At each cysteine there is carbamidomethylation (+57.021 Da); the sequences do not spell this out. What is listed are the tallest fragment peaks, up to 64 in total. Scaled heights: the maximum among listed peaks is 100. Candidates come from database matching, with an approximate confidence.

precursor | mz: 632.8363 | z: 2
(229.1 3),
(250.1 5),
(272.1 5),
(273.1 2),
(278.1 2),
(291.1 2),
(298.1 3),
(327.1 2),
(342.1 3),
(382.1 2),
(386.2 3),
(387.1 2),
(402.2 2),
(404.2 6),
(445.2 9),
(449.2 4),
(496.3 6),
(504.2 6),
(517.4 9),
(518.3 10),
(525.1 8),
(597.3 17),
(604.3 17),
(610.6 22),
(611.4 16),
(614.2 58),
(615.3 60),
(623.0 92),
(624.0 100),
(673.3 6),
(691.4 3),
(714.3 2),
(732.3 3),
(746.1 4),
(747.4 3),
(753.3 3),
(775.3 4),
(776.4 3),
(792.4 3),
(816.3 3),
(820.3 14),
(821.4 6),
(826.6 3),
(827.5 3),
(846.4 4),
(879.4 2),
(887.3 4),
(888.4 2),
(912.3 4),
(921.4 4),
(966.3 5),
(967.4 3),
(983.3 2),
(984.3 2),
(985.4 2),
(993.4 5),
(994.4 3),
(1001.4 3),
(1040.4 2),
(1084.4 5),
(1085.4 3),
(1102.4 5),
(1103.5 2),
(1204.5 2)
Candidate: R[Label:13C(6)]TAQEVETYR[Label:13C(6)] [probable]
Modifications: a heavy SILAC label on R1 and a heavy SILAC label on R10
Molecular formula: C40[13C]12H85N17O19
Mass error: -2.4 ppm
Bond coverage: 5 of 9
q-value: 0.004
From protein: Probable ATP-dependent RNA helicase DDX5 (DDX5, P17844)
Location: 68-77
Measured neutral mass: 1263.658 Da
Stretches of unproven order: A3-V6, Y9-R10
Fragment assignments: 327.1 -> y2-NH3+; 445.2 -> y3+ or b4-H2O+; 624.0 -> precursor-H2O++; 691.4 -> b6+; 820.3 -> b7+; 821.4 -> b7+ 13C; 912.3 -> y7-H2O+; 921.4 -> b8+; 983.3 -> y8-H2O+; 1001.4 -> y8+; 1102.4 -> y9+; 1103.5 -> y9+ 13C

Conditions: Material from Homo sapiens was analysed. The proteins underwent trypsin digestion. Source instrument: LTQ Orbitrap Velos. MS2 resolution: low (0.5 m/z tolerance).